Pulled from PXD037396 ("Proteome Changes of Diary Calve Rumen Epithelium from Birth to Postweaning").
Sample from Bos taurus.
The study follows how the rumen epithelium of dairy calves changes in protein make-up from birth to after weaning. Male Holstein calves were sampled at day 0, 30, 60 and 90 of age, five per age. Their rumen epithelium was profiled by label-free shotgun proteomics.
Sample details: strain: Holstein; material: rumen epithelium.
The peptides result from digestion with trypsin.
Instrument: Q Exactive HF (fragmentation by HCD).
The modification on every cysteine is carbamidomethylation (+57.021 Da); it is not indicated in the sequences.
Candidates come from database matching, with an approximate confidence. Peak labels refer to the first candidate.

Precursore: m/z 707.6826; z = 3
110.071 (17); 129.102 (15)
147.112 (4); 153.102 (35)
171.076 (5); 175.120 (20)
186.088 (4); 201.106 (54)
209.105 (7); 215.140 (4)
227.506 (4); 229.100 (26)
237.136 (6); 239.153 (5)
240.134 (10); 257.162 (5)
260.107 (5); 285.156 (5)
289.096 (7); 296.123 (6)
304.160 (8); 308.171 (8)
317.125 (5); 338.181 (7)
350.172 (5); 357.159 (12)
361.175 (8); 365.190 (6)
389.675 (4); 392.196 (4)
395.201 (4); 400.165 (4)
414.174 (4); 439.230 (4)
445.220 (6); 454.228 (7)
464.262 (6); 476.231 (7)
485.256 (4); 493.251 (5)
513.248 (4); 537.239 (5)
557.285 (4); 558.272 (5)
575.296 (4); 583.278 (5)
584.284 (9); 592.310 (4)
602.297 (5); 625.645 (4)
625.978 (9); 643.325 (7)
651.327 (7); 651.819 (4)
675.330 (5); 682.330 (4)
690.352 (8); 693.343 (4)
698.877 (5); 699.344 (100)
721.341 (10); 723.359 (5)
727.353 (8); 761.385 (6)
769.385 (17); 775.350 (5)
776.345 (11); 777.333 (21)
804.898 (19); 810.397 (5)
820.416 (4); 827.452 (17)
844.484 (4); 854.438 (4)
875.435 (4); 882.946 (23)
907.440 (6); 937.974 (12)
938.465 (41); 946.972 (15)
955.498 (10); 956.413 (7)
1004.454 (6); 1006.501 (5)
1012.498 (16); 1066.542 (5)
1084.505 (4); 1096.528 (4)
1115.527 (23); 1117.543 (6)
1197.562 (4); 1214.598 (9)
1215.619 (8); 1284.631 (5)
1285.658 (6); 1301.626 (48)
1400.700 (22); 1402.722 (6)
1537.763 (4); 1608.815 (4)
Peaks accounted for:
- 699.344: y5
- 201.106: a2
- 1301.626: y10
- 938.465: y7-NH3
- 229.100: b2
- 882.946: y15++
- 1115.527: y8
- 1400.700: y11
- 175.120: y1
- 804.898: y13++
- 110.071: imm. H
- 827.452: y6
- 769.385: y12++
- 1012.498: y17++
- 946.972: y16++
- 357.159: b3
- 937.974: y16-H2O++
- 721.341: b7
- 955.498: y7
- 1214.598: y9
- 584.284: b6
- 361.175: b7++
- 308.171: int. VAH
- 651.327: y10++
- 209.105: int. AH
- 289.096: int. CQ
- 454.228: b9++
- 338.181: y2
- 237.136: int. HV
- 365.190: int. GVAH
- 445.220: b9-H2O++
- 907.440: b9
- 602.297: y4
- 260.107: int. MQ
- 285.156: int. QGV
- 675.330: y17+++
- 257.162: int. QK
- 350.172: y5++
- 1006.501: b10
- 558.272: y8++
- 317.125: int. MQG
- 1608.815: y13
- 414.174: b4
- 820.416: b8
- 1537.763: y12
- 439.230: y3
- 1197.562: y9-NH3
- 854.438: y14++
- 485.256: a5
- 682.330: y5-NH3
- 186.088: int. QG
- 513.248: b5
- 395.201: int. AHVS
ID: PMQGVAHVSVCQKPYTYR
Match probability: 99%
Modifications: only the fixed ones
Calculated mass: 2120.0296 Da
Error: -1.7 ppm
Protein match: Alpha-2-macroglobulin like 1 (A2ML1, F1MB32)
Position in protein: 251-268
Measured neutral mass: 2120.026 Da
Stretches of unproven order: none